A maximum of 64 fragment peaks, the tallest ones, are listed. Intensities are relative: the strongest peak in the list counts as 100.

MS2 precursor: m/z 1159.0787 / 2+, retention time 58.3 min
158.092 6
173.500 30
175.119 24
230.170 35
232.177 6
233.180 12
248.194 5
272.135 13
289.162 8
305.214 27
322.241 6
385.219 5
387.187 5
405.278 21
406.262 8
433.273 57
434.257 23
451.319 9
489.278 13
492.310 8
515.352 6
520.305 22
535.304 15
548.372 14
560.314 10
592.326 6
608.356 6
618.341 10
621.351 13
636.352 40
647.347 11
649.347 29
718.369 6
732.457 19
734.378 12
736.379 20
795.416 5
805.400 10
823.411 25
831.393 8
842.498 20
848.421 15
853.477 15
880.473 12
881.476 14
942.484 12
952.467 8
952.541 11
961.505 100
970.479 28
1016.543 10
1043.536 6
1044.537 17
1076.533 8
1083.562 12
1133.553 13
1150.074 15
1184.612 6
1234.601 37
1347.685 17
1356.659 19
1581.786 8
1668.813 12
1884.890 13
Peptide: [TMTpro]-QSESSFITGDINSSASLNR (99%)
Chemical formula: C90[13C]7H158N26[15N]2O37
Mass error: -3.9 ppm
Explained intensity: 66%
Backbone bonds with an ion: 17 of 18
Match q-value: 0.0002
Order taken from the database: S16-L17
Fragment annotation: y1-NH3 at 158.092, y1 at 175.119, y2-NH3 at 272.135, y2 at 289.162, intact tag at 305.214, y3-NH3 at 385.219, int(ITGD) at 387.187, a1 at 405.278, b1 at 433.273, y4 at 489.278, a2 at 492.310, b2 at 520.305, y5 at 560.314, a3 at 621.351, y6 at 647.347, b3 at 649.347, b4-H2O at 718.369, y7 at 734.378, b4 at 736.379, a5 at 795.416, b5-H2O at 805.400, b5 at 823.411, y8-NH3 at 831.393, y8 at 848.421, a6 at 942.484, b6-H2O at 952.467, y9 at 961.505, b6 at 970.479, y10 at 1076.533, b7 at 1083.562, y11 at 1133.553, prec-H2O^2+ at 1150.074, b8 at 1184.612, y12 at 1234.601, y13 at 1347.685, b10 at 1356.659, y15 at 1581.786, y16 at 1668.813, y18 at 1884.890

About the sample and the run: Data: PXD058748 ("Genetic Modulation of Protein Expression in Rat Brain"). Sample: Rattus norvegicus. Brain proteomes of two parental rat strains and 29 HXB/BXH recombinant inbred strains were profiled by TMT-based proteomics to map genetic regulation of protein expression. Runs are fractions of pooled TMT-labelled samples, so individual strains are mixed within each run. Recorded for this sample: material: whole brain. Digested with trypsin. Recorded with HCD fragmentation (instrument: Orbitrap Fusion).